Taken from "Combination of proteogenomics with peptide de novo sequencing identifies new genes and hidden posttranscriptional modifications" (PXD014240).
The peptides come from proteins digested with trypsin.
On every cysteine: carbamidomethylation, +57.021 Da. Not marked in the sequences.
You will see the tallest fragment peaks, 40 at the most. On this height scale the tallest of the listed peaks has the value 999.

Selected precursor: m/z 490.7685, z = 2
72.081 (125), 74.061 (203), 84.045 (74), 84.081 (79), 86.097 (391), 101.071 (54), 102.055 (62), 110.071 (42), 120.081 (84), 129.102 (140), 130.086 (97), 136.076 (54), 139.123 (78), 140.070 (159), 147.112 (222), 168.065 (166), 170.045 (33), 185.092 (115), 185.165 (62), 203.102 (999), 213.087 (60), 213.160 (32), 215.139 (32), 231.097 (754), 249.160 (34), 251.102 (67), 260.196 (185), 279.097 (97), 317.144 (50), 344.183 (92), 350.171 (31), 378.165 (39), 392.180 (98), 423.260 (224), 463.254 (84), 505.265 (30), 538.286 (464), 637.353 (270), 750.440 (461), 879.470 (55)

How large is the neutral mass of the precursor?
979.522 Da. Working: subtract the proton mass 1.00728 from the m/z, then multiply by 2.

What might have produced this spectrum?
TELVN(+0.98)YIK, probability 0.99

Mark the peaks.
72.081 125 V immonium
74.061 203 a(1)
84.045 74 E-H2O immonium
84.081 79 K-NH3 immonium
86.097 391 L/I immonium
101.071 54 ?
102.055 62 E immonium
110.071 42 ?
120.081 84 ?
129.102 140 y(1)-H2O
130.086 97 y(1)-NH3
136.076 54 Y immonium
139.123 78 ?
140.070 159 ?
147.112 222 y(1)
168.065 166 ?
170.045 33 ?
185.092 115 ?
185.165 62 int. LV-CO
203.102 999 a(2)
213.087 60 b(2)-H2O
213.160 32 int. LV
215.139 32 ?
231.097 754 b(2)
249.160 34 ?
251.102 67 int. N(+0.98)Y-CO
260.196 185 y(2)
279.097 97 int. N(+0.98)Y
317.144 50 ?
344.183 92 b(3)
350.171 31 ?
378.165 39 int. VN(+0.98)Y
392.180 98 int. N(+0.98)YI
423.260 224 y(3)
463.254 84 ?
505.265 30 ?
538.286 464 y(4)
637.353 270 y(5)
750.440 461 y(6)
879.470 55 ?